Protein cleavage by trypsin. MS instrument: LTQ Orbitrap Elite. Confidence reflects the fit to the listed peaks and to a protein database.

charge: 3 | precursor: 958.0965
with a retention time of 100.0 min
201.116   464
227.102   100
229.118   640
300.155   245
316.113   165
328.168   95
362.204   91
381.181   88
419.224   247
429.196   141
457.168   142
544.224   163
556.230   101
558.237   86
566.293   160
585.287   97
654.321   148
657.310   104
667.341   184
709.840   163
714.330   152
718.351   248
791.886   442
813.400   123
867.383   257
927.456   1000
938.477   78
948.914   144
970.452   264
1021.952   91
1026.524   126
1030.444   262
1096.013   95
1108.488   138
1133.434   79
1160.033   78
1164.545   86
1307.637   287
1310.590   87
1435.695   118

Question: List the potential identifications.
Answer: VEAEDLGVYYC(triox)FQGSHVPYTFGGGTK
Match probability: 0.90

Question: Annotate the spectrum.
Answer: 229.118 = b2, 300.155 = b3, 316.113 = int. AED, 362.204 = y4, 419.224 = y5, 429.196 = b4, 544.224 = b5, 566.293 = y6, 654.321 = y13²⁺, 657.310 = b6, 667.341 = y7, 709.840 = y14-NH3²⁺, 714.330 = b7, 718.351 = y14²⁺, 791.886 = y15²⁺, 813.400 = b8, 867.383 = y16²⁺, 927.456 = y9, 948.914 = y17²⁺, 1021.952 = b18²⁺, 1026.524 = y10, 1030.444 = y18²⁺, 1108.488 = y20²⁺, 1307.637 = y13, 1435.695 = y14

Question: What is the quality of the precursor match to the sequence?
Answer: Theoretical m/z = 958.0972, thus error = -0.7 ppm.